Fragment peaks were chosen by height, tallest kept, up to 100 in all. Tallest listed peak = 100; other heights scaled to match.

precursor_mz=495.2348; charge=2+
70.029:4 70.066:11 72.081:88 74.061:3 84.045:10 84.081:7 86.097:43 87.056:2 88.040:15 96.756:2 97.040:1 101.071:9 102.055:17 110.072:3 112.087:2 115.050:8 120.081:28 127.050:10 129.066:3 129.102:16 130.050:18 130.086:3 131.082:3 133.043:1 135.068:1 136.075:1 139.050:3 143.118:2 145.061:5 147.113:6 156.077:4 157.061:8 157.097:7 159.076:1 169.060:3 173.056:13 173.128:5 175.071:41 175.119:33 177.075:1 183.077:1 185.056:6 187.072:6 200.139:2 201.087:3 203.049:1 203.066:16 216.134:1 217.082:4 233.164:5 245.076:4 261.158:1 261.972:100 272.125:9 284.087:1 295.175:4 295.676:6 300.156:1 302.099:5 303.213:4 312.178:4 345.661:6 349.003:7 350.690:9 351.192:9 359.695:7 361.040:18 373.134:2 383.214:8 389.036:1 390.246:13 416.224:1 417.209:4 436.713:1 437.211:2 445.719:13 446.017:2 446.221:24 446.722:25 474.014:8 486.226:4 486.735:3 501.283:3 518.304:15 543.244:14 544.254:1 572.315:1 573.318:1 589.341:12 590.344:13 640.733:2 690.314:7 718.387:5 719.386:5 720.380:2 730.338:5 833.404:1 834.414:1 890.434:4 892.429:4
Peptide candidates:
- EGLFC[Carbamidomethyl]AHR	99%
PTMs: carbamidomethylation on C5; Monoisotopic mass: 988.4549 Da; Precursor mass error: +0.2 ppm; Backbone bonds with an ion: 6 of 7; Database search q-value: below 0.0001; Order not shown by the fragments: E1-G2
Fragment annotation: [(84.045, "imm(E-H2O)"), (86.097, "imm(L/I)"), (102.055, "a(1)"), (110.072, "imm(H)"), (112.087, "imm(R-NH3)"), (120.081, "imm(F)"), (133.043, "imm(C(cam))"), (159.076, "a(2)"), (169.060, "b(2)-H2O"), (175.119, "y(1)"), (187.072, "b(2)"), (272.125, "y(4)(2+)"), (300.156, "b(3)"), (312.178, "y(2)"), (345.661, "y(5)(2+)"), (383.214, "y(3)"), (486.226, "precursor-H2O(2+)"), (543.244, "y(4)"), (690.314, "y(5)")]

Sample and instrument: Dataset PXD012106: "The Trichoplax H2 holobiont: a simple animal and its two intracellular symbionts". Source organism: Trichoplax sp. H2. Conditions of this sample: material: whole animals. enzyme=trypsin. These are HCD spectra acquired on Q Exactive.